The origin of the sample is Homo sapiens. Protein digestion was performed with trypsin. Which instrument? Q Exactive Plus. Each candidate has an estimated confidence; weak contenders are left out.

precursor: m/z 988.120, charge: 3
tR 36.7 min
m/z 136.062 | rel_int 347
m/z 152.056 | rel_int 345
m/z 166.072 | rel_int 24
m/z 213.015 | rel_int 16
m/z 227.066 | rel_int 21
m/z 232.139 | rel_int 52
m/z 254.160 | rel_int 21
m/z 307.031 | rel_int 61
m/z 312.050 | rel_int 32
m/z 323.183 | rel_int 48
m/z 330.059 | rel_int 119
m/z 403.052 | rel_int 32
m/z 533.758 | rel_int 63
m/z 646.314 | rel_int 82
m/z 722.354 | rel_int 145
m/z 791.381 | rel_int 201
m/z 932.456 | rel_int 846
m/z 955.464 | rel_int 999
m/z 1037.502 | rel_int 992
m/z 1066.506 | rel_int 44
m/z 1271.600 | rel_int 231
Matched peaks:
232.139  y2+
254.160  internal PR
323.183  b3-H3PO4+
533.758  y10++
646.314  y6+
722.354  internal PRPQQD
791.381  b7-H3PO4+
932.456  y25+++
955.464  parent-H3PO4+++
1037.502  y19++
1066.506  y10+
1271.600  y23++
ID: S(ph)PRPQQDPARPQEPTMPPPETPSEGR (tentative, 60%)